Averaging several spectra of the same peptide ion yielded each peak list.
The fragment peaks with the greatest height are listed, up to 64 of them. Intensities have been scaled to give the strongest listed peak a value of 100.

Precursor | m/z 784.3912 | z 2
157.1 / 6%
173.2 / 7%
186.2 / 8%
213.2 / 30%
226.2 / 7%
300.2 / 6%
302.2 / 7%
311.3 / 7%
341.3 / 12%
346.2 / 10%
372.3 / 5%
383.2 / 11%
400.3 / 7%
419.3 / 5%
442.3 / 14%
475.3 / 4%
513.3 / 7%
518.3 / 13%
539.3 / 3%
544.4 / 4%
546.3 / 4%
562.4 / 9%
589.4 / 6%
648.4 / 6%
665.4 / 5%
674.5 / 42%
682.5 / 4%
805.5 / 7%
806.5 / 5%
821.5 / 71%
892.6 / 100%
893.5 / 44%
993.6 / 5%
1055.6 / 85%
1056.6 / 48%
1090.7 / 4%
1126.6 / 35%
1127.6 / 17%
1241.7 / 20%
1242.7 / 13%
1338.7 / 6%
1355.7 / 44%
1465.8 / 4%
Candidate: LVNDAYAFLSDPSR
Posterior probability: 99%
PTMs: none
Elemental formula: C70H106N18O23
Calculated monoisotopic mass: 1566.7678 Da
Bonds covered: 7 of 13
Residues the ladder does not order: L1-V2, L9-R14
Peak labels: 674.5 y6, 821.5 y7, 892.6 y8, 1055.6 y9, 1126.6 y10, 1241.7 y11, 1355.7 y12, 213.2 b2, 442.3 b4, 513.3 b5, 157.1 y1-H2O, 341.3 y3-H2O, 544.4 y5-NH3, 1338.7 y12-NH3, 648.4 a6, 893.5 y8 13C, 1056.6 y9 13C, 1127.6 y10 13C, 1242.7 y11 13C

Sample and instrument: The sample was prepared from Zea mays. For these spectra the fragmentation method was HCD. Expect fragment mass errors of up to 0.5 m/z.